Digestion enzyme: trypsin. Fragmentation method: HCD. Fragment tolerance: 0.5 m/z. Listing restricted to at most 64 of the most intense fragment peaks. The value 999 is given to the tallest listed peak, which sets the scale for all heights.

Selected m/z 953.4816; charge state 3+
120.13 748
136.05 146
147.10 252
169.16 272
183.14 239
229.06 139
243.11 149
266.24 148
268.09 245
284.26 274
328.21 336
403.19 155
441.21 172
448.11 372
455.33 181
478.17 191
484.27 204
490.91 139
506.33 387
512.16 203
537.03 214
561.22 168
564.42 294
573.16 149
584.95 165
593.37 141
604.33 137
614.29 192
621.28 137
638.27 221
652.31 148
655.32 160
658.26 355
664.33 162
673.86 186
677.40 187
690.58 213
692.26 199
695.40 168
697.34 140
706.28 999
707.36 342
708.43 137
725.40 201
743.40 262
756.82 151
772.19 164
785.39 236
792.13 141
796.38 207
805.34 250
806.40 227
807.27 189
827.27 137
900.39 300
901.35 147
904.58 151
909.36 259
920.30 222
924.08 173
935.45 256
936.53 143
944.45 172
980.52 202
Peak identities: 147.10 = y1, 706.28 = y7, 805.34 = y8, 403.19 = y8++, 593.37 = y12++, 120.13 = b2++, 697.34 = b6, 796.38 = b7, 909.36 = b8, 455.33 = b8++, 980.52 = b9, 490.91 = b9++, 564.42 = b10++, 664.33 = b12++, 743.40 = b14++, 707.36 = y7 iso1
Peptide call: THLSEEVLAM(ox)LSASSTLPAVVPAGC(cam)SSK (prob. 0.99)
Modified residues: oxidation on M10 and carbamidomethylation on C25
Molecular formula: C121H204N32O43S2
Explained intensity: 33%
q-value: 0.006
Order taken from the database: T1-H2, L3-E6, L11-S12, A13-S14, S15-T16, L17-V20, P22-S27